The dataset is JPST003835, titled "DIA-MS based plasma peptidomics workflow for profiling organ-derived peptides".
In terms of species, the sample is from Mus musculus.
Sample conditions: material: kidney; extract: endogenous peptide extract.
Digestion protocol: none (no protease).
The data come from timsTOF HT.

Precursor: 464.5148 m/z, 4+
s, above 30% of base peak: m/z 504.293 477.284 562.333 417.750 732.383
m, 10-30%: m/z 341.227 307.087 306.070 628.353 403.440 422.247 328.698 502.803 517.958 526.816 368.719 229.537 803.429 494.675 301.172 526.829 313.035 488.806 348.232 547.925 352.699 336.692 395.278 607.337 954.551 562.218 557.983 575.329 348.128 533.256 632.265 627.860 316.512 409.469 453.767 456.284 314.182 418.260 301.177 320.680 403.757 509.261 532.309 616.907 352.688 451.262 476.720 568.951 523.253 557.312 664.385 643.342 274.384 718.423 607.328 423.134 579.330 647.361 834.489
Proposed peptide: ALRYPMAVGLNKGHKVT (prob. 90%)
Mods: none
Chemical formula: C83H139N25O21S
Source protein: Large ribosomal subunit protein eL36 (Rpl36, P47964)
Order not fixed by the main ion series: A1-R3, G9-V16
Fragment assignments:
- b5^2+, 301.177
- b3, 341.227
- y13^3+, 451.262
- y9^2+, 477.284
- b4, 504.293
- y10^2+, 526.816
- y11^2+, 562.333
- b16^3+, 579.330
- y12^2+, 627.860
- b6, 732.383
- b7, 803.429